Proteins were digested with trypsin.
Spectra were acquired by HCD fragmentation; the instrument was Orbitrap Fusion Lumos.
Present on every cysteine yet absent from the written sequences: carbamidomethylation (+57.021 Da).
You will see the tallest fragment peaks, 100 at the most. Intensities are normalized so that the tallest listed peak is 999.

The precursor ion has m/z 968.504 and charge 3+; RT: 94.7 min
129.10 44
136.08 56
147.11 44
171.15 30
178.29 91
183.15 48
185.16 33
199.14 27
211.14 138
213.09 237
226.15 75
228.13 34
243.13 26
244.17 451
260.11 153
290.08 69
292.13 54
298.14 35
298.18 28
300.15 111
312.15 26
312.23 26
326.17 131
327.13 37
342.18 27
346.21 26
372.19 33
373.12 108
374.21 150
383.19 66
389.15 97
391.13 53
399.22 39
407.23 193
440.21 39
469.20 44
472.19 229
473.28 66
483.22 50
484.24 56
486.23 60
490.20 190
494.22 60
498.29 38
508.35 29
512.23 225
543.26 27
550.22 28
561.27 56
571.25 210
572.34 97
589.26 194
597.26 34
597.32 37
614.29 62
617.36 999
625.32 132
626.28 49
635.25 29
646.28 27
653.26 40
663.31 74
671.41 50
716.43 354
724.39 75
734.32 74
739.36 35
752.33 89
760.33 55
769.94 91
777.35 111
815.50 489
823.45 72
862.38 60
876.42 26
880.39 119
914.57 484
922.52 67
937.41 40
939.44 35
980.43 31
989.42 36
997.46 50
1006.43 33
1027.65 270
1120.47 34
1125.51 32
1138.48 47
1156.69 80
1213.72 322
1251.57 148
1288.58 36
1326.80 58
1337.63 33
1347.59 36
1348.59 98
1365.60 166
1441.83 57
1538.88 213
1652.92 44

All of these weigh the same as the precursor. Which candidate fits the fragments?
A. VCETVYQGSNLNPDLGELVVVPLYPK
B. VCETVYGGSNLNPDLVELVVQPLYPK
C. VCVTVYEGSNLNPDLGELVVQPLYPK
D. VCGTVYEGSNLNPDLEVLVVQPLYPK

(A)
How many b and y ions does each candidate match? 25 for A, 9 for B, 5 for C and 5 for D.

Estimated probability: 0.99
Fragment annotation:
- y1-H2O, 129.10
- imm. Y, 136.08
- y1, 147.11
- int. VV-CO, 171.15
- int. PL-CO, 183.15
- int. VV, 199.14
- int. PL, 211.14
- int. PD, 213.09
- y2-H2O, 226.15
- int. NL, 228.13
- int. EL, 243.13
- y2, 244.17
- b2, 260.11
- int. CE, 290.08
- int. YQ, 292.13
- int. LGE, 300.15
- int. LVV, 312.23
- int. PDL, 326.17
- int. NPD, 327.13
- int. NLN, 342.18
- int. GSNL, 372.19
- int. CET-H2O, 373.12
- int. PLY, 374.21
- int. PDLG, 383.19
- b3, 389.15
- int. CET, 391.13
- int. GELV, 399.22
- y3, 407.23
- int. LNPD, 440.21
- b4-H2O, 472.19
- int. VPLY, 473.28
- b4, 490.20
- int. PDLGE, 512.23
- a5, 561.27
- b5-H2O, 571.25
- b5, 589.26
- y5, 617.36
- int. PDLGEL, 625.32
- y6, 716.43
- b6-H2O, 734.32
- b6, 752.33
- y14^2+, 769.94
- y7, 815.50
- b7-H2O, 862.38
- b7, 880.39
- y8, 914.57
- b8, 937.41
- b9-H2O, 1006.43
- y9, 1027.65
- b10-H2O, 1120.47
- b10, 1138.48
- y10, 1156.69
- y11, 1213.72
- b11, 1251.57
- y12, 1326.80
- b12-H2O, 1347.59
- b12-NH3, 1348.59
- b12, 1365.60
- y13, 1441.83
- y14, 1538.88
- y15, 1652.92